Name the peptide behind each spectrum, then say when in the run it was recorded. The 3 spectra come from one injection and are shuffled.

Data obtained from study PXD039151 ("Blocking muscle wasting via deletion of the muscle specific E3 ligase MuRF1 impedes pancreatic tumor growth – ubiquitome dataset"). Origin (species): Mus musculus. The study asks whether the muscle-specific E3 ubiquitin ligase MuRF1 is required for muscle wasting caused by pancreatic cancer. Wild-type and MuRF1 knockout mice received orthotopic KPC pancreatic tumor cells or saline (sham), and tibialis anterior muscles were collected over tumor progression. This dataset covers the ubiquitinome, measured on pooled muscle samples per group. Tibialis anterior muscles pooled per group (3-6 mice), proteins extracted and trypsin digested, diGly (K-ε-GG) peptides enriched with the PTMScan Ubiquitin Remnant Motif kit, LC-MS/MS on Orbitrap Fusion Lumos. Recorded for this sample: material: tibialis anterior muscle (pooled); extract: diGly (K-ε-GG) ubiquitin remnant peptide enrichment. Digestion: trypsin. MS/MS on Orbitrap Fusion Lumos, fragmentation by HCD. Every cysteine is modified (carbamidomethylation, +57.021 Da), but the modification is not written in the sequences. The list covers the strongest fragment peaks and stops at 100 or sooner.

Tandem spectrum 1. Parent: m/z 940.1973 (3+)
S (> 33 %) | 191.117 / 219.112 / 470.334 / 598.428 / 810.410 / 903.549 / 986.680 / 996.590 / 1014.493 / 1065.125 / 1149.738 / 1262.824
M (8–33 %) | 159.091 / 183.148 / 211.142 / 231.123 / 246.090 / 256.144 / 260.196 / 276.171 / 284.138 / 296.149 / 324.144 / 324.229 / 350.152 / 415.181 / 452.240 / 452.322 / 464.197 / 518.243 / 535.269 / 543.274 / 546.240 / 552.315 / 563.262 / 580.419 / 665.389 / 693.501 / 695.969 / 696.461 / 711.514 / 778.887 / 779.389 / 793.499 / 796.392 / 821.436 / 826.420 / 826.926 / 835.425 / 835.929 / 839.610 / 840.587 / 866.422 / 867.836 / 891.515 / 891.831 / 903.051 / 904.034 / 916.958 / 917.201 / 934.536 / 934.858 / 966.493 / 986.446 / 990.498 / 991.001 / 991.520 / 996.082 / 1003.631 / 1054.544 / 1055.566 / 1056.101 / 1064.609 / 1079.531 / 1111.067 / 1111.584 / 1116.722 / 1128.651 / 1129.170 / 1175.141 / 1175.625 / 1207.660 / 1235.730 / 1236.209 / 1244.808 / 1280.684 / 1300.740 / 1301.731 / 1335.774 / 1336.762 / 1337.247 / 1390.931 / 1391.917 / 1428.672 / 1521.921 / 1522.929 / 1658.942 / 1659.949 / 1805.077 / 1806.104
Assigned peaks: 260.196 [y2]; 470.334 [y4]; 598.428 [y5]; 711.514 [y6]; 839.610 [y7]; 986.680 [y8]; 1149.738 [y9]; 1262.824 [y10]; 1390.931 [y11]; 695.969 [y11++]; 1805.077 [y14]; 903.051 [y14++]; 996.082 [y15++]; 1064.609 [y16++]; 1128.651 [y17++]; 1300.740 [y20++]; 219.112 [b2]; 350.152 [b3]; 464.197 [b4]; 563.262 [b5]; 1014.493 [b8]; 1428.672 [b11]; 778.887 [b12++]; 835.425 [b13++]; 916.958 [b14++]; 990.498 [b15++]; 1054.544 [b16++]; 1111.067 [b17++]; 1175.141 [b18++]; 1336.762 [b21++]; 452.322 [y4-H2O]; 1056.101 [y16-NH3++]; 546.240 [b5-NH3]; 810.410 [b7-H2O]; 826.420 [b13-H2O++]; 826.926 [b13-NH3++]; 191.117 [a2]; 535.269 [a5]; 934.536 [p-NH3+++]; 183.148 [internal-PL-CO]; 211.142 [internal-PL]; 246.090 [internal-MN]; 256.144 [internal-WP-CO]; 276.171 [internal-FK]; 284.138 [internal-WP]; 296.149 [internal-HW-CO]; 324.144 [internal-HW]; 324.229 [internal-PLL]; 415.181 [internal-PWM]; 452.240 [internal-KHW]; 543.274 [internal-PWMK]; 552.315 [internal-KLYF]; 159.091 [W immonium]; 779.389 [b12++ iso1]; 835.929 [b13++ iso1]; 903.549 [y14++ iso1]; 991.001 [b15++ iso1]; 996.590 [y15++ iso1]
Peptide candidates:
1. AFMNVKHWPWMKLYFKIKPLLK [almost certain]
Retention time: 66.3 min

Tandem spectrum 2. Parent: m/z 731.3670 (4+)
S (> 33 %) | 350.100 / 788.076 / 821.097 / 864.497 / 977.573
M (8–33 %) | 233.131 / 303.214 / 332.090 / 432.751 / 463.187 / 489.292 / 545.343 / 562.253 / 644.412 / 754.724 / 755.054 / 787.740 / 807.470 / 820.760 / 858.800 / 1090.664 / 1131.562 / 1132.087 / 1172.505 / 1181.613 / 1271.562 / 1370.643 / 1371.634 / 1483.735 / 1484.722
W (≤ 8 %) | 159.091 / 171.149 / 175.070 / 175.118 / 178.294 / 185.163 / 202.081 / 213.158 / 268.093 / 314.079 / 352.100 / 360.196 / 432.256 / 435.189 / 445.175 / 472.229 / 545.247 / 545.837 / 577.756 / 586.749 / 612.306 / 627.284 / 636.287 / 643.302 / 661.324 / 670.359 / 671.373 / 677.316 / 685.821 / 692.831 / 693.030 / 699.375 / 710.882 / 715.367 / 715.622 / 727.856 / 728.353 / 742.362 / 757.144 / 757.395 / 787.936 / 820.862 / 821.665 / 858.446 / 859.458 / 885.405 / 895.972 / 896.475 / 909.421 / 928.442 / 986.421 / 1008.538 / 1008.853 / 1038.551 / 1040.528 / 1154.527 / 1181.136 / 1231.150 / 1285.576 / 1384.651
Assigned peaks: 175.118 [y1]; 303.214 [y2]; 432.256 [y3]; 545.343 [y4]; 644.412 [y5]; 807.470 [y6]; 864.497 [y7]; 432.751 [y7++]; 977.573 [y8]; 489.292 [y8++]; 1090.664 [y9]; 545.837 [y9++]; 710.882 [y13++]; 895.972 [y17++]; 1038.551 [y19++]; 1131.562 [y20++]; 754.724 [y20+++]; 1181.136 [y21++]; 787.740 [y21+++]; 820.760 [y22+++]; 858.446 [y23+++]; 350.100 [b3]; 463.187 [b4]; 562.253 [b5]; 661.324 [b6]; 332.090 [b3-H2O]; 445.175 [b4-H2O]; 643.302 [b6-H2O]; 1370.643 [b12-NH3]; 685.821 [b12-NH3++]; 175.070 [a2]; 435.189 [a4]; 715.367 [p-CH4SO++++]; 185.163 [internal-IV-CO]; 202.081 [internal-GGS]; 213.158 [internal-IV]; 360.196 [internal-M[Oxidation]IV]; 472.229 [internal-WER]; 159.091 [W immonium]; 715.622 [p-CH4SO++++ iso1]; 755.054 [y20+++ iso1]; 788.076 [y21+++ iso1]; 821.097 [y22+++ iso1]; 896.475 [y17++ iso1]
Peptide candidates:
1. DSM[Oxidation]IVVWERPASDGGSEILGYVLEKR [highly likely]
Retention time: 66.2 min

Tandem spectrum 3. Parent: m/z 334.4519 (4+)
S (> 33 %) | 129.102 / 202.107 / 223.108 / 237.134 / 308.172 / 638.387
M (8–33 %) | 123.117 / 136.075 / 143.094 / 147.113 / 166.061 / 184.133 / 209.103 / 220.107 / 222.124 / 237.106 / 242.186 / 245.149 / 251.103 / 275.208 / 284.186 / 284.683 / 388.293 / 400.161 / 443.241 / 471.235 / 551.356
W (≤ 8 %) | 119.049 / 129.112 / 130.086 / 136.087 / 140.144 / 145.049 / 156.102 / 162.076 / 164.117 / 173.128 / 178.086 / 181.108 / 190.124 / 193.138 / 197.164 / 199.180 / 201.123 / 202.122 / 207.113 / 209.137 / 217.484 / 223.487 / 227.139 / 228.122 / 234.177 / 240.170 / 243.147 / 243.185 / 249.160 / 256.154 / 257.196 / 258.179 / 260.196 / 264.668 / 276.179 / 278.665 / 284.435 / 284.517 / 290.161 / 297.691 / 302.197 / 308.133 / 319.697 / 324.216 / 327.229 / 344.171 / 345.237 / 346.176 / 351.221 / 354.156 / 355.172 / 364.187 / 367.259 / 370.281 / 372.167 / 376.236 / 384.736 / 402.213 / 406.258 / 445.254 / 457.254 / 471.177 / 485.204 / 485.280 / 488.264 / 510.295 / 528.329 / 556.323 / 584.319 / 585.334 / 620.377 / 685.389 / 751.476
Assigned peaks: 147.113 [y1]; 275.208 [y2]; 388.293 [y3]; 551.356 [y4]; 276.179 [y4++]; 638.387 [y5]; 319.697 [y5++]; 751.476 [y6]; 376.236 [y6++]; 237.134 [b2]; 308.172 [b3]; 471.235 [b4]; 584.319 [b5]; 129.102 [y1-H2O]; 130.086 [y1-NH3]; 257.196 [y2-H2O]; 258.179 [y2-NH3]; 370.281 [y3-H2O]; 620.377 [y5-H2O]; 290.161 [b3-H2O]; 209.137 [a2]; 443.241 [a4]; 556.323 [a5]; 173.128 [internal-IS-CO]; 181.108 [internal-HA-CO]; 201.123 [internal-IS]; 209.103 [internal-HA]; 223.108 [internal-SY-CO]; 242.186 [internal-LK]; 251.103 [internal-SY]; 346.176 [internal-ISY-H2O]; 364.187 [internal-ISY]; 372.167 [internal-HAY]; 136.075 [Y immonium]
Peptide candidates:
1. VHAYIISYLKK [almost certain]
Retention time: 44.0 min